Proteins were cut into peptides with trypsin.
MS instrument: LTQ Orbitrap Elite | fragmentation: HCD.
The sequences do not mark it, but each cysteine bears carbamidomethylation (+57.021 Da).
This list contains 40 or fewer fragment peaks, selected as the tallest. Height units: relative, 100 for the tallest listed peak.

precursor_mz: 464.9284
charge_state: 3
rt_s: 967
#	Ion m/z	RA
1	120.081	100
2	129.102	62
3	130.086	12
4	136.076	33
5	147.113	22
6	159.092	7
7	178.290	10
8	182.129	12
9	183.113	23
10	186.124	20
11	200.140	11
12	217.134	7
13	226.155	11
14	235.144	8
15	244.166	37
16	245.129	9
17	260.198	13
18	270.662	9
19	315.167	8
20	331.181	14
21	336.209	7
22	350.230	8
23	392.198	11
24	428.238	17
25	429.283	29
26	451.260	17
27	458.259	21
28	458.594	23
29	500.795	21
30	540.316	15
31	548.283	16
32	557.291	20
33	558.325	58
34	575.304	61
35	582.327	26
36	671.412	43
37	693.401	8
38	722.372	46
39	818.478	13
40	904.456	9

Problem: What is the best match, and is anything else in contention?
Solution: KAMPFFLEGKPK [99%]

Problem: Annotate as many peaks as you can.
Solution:
  120.081 imm. F
  129.102 y1-H2O
  130.086 y1-NH3
  147.113 y1
  182.129 b2-H2O
  183.113 b2-NH3
  186.124 GK internal
  200.140 b2
  217.134 PF-CO internal
  226.155 y2-H2O
  244.166 y2
  245.129 PF internal
  270.662 y5-H2O++
  315.167 EGK internal
  331.181 b3
  336.209 y6++
  392.198 PFF internal
  428.238 b4
  429.283 y4
  540.316 y5-H2O
  557.291 b5-H2O
  558.325 y5
  575.304 b5
  671.412 y6
  722.372 b6
  818.478 y7

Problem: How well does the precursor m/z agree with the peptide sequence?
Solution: The m/z calculates to 464.9285, so the error is -0.1 ppm.

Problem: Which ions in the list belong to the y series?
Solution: y1, y2, y4, y5, y6 and y7.